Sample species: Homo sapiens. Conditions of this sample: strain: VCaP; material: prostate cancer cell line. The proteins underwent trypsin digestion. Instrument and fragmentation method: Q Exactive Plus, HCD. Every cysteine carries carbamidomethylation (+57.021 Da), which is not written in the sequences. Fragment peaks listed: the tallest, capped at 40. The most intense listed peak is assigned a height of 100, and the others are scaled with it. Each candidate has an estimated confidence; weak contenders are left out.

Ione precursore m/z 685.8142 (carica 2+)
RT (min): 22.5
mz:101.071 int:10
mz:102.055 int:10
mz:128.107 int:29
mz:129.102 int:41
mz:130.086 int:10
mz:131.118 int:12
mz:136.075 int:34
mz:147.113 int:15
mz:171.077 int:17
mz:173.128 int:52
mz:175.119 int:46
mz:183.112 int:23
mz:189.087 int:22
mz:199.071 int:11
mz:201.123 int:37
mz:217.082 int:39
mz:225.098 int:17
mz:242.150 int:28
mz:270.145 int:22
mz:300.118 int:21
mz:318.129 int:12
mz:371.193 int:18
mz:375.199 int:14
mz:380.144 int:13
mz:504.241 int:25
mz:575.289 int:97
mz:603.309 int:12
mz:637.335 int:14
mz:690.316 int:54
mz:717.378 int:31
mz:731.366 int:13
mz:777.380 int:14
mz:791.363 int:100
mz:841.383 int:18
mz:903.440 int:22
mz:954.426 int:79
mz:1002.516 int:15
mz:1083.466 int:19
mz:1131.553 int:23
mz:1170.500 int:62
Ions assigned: 175.119 -> y1, 575.289 -> y5, 690.316 -> y6, 791.363 -> y7, 954.426 -> y8, 1083.466 -> y9, 1170.500 -> y10, 201.123 -> b2, 183.112 -> b2-H2O, 270.145 -> b3-H2O, 173.128 -> a2, 171.077 -> internal TS-H2O, 189.087 -> internal TS, 300.118 -> internal TSE-H2O, 318.129 -> internal TSE, 380.144 -> internal SEY, 101.071 -> imm(Q), 102.055 -> imm(E), 136.075 -> imm(Y)
Top candidate: VTSEYTDGSQQR
Match probability: 0.99
Calculated monoisotopic mass: 1369.6110 Da; Mass error: +2.1 ppm; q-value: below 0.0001; Source protein: Microtubule-associated tumor suppressor 1 (MTUS1, Q9ULD2); Protein's organism: Homo sapiens; Residues whose order the peaks leave open: V1-T2, G8-Q11
Looks chimeric with: ESM(ox)QM(ox)QVEAER/2 at m/z 685.29, with 217.082 -> b2, 375.199 -> y3, 504.241 -> y4, 603.309 -> y5, 731.366 -> y6